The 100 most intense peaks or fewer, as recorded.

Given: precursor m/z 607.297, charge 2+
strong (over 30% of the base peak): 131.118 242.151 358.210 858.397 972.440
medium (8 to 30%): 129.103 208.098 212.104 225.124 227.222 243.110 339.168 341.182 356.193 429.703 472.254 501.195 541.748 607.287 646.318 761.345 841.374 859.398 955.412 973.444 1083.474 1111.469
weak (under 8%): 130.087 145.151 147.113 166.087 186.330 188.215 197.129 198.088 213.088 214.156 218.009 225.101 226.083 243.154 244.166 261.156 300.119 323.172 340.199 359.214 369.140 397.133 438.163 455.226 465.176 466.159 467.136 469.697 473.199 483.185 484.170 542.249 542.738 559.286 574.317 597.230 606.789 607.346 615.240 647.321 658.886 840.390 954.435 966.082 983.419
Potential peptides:
1. LQNPDSSNPNK 99%
Modifications: none; Elemental formula: C49H80N16O20; Calculated monoisotopic mass: 1212.5735 Da; Explained intensity: 74%; Bond coverage: 9 of 10; Taxon: Danio rerio; Observed mass: 1212.579 Da; Residues whose order the peaks leave open: L1-Q2
Interpreted peaks:
| m/z | ion |
|---|---|
| 858.397 | y8 |
| 972.440 | y9 |
| 242.151 | b2 |
| 358.210 | y3 |
| 225.124 | b2-17 |
| 646.318 | y6 |
| 859.398 | y8 isotope |
| 356.193 | b3 |
| 429.703 | y8^2 |
| 129.103 | y1-18 |
| 761.345 | y7 |
| 973.444 | y9 isotope |
| 212.104 | internal-NP |
| 243.110 | internal-QN |
| 472.254 | y4 |
| 955.412 | y9-17 |
| 841.374 | y8-17 |
| 1083.474 | y10-17 |
| 541.748 | y10-18^2 |
| 501.195 | internal-PDSSN |
| 339.168 | b3-17 |
| 341.182 | y3-17 |
| 559.286 | y5 |
| 214.156 | a2 |
| 147.113 | y1 |
| 213.088 | internal-PD |
| 261.156 | y2 |
| 840.390 | y8-18 |
| 542.249 | y10-18^2 isotope |
| 130.087 | y1-17 |
| 954.435 | y9-18 |
| 243.154 | b2 isotope |
| 300.119 | internal-PDS |
| 340.199 | y3-18 |
| 455.226 | y4-17 |
| 647.321 | y6 isotope |
| 359.214 | y3 isotope |

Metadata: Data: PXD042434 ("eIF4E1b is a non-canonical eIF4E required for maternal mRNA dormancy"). In terms of species, the sample is from Danio rerio. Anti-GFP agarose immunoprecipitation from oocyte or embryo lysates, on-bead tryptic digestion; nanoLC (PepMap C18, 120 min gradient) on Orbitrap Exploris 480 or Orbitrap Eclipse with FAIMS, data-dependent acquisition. Peptides were generated by digestion with trypsin. Ion dissociation was performed by HCD.